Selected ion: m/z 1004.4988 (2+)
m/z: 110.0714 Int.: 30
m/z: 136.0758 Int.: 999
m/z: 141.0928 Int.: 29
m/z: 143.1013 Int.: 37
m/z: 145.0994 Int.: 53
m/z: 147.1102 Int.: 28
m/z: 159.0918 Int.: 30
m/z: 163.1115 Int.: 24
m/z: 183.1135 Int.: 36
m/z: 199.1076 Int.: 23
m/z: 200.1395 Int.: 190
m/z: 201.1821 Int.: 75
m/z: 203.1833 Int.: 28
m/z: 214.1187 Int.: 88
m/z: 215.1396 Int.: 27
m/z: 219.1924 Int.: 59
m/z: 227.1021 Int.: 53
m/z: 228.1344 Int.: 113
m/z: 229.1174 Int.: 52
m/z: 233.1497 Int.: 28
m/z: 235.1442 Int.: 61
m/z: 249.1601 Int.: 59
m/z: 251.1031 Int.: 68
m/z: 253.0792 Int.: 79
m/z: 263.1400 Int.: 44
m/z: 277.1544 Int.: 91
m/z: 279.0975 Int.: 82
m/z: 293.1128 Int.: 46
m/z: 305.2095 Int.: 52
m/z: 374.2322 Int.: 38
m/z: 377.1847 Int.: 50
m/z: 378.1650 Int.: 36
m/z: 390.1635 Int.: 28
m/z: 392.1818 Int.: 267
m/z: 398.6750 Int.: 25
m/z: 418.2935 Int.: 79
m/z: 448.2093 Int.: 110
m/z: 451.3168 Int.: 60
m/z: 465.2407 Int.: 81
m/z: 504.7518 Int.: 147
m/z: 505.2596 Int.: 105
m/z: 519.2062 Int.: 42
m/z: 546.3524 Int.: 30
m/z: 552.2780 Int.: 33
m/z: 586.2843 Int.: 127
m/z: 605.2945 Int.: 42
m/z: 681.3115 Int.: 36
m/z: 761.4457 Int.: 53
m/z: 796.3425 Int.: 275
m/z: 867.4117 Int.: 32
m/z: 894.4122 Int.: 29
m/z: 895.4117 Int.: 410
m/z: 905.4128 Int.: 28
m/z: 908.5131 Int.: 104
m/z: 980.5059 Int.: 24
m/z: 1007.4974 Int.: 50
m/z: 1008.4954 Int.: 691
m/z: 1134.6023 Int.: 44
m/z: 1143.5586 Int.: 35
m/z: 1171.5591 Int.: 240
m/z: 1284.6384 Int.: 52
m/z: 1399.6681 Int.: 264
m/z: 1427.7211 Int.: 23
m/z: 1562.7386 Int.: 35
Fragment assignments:
| m/z | ion |
|---|---|
| 233.1497 | y2 +IT |
| 465.2407 | b1 +[iTRAQ8plex]-C[Carbamidomethyl] |
| 552.2780 | b2 +S |
| 681.3115 | b3 +E |
| 796.3425 | b4 +D |
| 895.4117 | b5 +V |
| 1008.4954 | b6 +L |
| 1171.5591 | b7 +Y |
| 1284.6384 | b8 +L |
| 1399.6681 | b9 +D |
| 1562.7386 | b10 +Y |
| 215.1396 | y2-H2O |
| 867.4117 | a5 |
| 980.5059 | a6 |
| 1143.5586 | a7 |
| 200.1395 | int. NI-CO |
| 214.1187 | int. VN |
| 228.1344 | int. NI |
| 229.1174 | int. LD |
| 235.1442 | int. YV-CO |
| 249.1601 | int. LY-CO |
| 251.1031 | int. DY-CO |
| 263.1400 | int. YV |
| 277.1544 | int. LY |
| 279.0975 | int. DY |
| 378.1650 | int. DYV |
| 392.1818 | int. YLD |
| 136.0758 | imm Y |
| 305.2095 | tag ion |
ID: [iTRAQ8plex]-C[Carbamidomethyl]SEDVLYLDYVNIT - 0.99
Elemental formula: C82[13C]7H138N19[15N]O30S | Precursor error: +0.8 ppm | Peptide ends: one end was not made by the enzyme | Residues the ladder does not order: V11-N12, I13-T14

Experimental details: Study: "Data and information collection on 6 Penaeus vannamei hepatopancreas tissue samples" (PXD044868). The sample was sourced from Penaeus vannamei. Experimental condition: material: hepatopancreas; treatment: white spot syndrome virus infection; time: 12 h post infection. Peptides were produced with trypsin as the protease. The data come from Q Exactive HF.